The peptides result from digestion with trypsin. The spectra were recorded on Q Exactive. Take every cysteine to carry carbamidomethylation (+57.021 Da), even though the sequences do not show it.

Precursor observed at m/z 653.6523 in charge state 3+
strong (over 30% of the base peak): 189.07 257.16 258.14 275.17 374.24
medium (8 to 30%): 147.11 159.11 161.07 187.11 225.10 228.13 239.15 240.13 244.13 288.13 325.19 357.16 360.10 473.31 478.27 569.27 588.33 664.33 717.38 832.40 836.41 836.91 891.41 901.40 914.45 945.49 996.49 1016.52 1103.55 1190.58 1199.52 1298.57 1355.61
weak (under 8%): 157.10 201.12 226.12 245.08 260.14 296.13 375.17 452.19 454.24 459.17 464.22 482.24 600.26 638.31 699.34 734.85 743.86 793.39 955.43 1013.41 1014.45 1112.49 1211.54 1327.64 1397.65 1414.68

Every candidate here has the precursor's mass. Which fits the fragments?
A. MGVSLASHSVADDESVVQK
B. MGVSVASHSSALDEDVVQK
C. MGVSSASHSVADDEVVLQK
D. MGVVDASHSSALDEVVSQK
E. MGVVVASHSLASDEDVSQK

The peptide is MGVSVASHSSALDEDVVQK (B).

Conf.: high
Ions assigned:
y1	147.11
y2	275.17
y3	374.24
y4	473.31
y5	588.33
y6	717.38
y7	832.40
y8	945.49
y9	1016.52
y10	1103.55
y11	1190.58
y12	1327.64
y12^2	664.33
y13	1414.68
y16^2	836.41
y18^2	914.45
b2	189.07
b3	288.13
b4	375.17
b11	1014.45
y2-H2O	257.16
y2-NH3	258.14
y13-NH3	1397.65
y14-NH3^2	734.85
b4-H2O	357.16
a2	161.07
a3	260.14
internal GV	157.10
internal VS-CO	159.11
internal VS	187.11
internal SH	225.10
internal GVS-H2O	226.12
internal VQ	228.13
internal GVS	244.13
internal DE	245.08
internal ASH	296.13
internal DED	360.10
internal DEDV	459.17
y16^2 M+1	836.91